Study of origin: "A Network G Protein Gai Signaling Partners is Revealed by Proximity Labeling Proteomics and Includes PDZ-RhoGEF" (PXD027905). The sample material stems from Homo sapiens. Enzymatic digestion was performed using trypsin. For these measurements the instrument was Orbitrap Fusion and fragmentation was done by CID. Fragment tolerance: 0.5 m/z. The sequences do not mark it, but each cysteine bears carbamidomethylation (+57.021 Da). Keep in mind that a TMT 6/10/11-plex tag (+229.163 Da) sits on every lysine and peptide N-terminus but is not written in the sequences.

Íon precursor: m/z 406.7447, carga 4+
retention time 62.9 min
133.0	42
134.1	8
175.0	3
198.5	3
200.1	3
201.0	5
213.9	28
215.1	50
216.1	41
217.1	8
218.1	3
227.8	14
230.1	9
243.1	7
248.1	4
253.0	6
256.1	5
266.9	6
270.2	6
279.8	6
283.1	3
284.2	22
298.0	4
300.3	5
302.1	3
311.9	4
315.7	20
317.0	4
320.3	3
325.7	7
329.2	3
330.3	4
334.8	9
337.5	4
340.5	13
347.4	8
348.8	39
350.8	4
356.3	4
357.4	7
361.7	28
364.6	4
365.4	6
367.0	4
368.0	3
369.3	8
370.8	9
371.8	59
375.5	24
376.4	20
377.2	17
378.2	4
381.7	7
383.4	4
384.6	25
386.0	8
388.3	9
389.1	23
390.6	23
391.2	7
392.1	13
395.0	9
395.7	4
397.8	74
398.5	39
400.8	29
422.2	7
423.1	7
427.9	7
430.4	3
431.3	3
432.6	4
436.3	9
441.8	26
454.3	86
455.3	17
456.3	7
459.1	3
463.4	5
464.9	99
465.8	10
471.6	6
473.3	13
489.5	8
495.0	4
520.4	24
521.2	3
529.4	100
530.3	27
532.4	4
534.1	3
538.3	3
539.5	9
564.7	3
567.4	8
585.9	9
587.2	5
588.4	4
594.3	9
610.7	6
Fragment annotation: {"473.3": "y2 +PK", "371.8": "y4^2 +LR", "464.9": "y6^2 +GE", "529.4": "y7^2 +E", "585.9": "y8^2 +L", "454.3": "b2 +SH", "227.8": "b2^2", "284.2": "b3^2 +L", "348.8": "b4^2 +E", "441.8": "b6^2 +GE", "436.3": "y5^2 or b2-18", "455.3": "b2 isotope"}
Top candidate: SHLEGELRPK
Match confidence: high, 99%
Runners-up: -
Modified residues: only the fixed ones; Precursor mass error: -0.8 ppm; From protein: Nuclear receptor corepressor 2 (NCOR2, Q9Y618); Organism: Homo sapiens; Neutral mass: 1622.950 Da; Order not fixed by the main ion series: S1-H2, G5-E6, L7-R8, P9-K10